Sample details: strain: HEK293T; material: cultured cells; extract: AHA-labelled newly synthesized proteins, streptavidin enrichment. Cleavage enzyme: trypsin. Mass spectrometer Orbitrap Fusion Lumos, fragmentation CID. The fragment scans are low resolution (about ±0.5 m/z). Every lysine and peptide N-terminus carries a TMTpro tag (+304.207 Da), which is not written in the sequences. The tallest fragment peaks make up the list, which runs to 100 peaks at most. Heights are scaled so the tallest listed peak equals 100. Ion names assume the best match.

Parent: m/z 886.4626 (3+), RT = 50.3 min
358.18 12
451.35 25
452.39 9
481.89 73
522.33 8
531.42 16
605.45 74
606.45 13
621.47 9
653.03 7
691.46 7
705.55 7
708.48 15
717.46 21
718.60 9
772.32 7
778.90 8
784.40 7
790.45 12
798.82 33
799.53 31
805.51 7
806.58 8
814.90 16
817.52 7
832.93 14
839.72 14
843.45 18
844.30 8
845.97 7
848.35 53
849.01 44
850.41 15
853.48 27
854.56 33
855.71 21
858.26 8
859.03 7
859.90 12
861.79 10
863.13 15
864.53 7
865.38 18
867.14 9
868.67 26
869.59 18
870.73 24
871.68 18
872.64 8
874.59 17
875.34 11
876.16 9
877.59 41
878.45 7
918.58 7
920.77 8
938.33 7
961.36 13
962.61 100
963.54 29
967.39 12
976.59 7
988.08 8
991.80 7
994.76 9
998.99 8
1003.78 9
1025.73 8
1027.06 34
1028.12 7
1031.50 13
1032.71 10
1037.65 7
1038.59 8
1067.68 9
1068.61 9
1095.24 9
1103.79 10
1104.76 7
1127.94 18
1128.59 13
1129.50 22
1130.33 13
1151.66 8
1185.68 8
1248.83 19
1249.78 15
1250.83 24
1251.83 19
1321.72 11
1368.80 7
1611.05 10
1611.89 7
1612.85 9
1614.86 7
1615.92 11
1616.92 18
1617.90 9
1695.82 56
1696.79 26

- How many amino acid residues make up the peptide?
  Its length is 19 residues.

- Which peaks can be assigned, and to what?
  y6 962.61, y3 605.45, y6(2+) 481.89, b13 1695.82, b13(2+) 848.35, b16(2+) 1027.06, b12(2+) 798.82, y6 M+1 963.54, b13 M+1 1696.79, y1 451.35, b11(2+) 717.46, b6 874.59, y7(2+) 531.42, b11-H2O(2+) 708.48, y3 M+1 606.45, y1 M+1 452.39, b18-H2O(2+) 1095.24, b10(2+) 653.03

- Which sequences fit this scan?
  1. SSPLGQNDNSEYVPM(ox)LPGK [99%]

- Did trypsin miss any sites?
  No missed cleavages.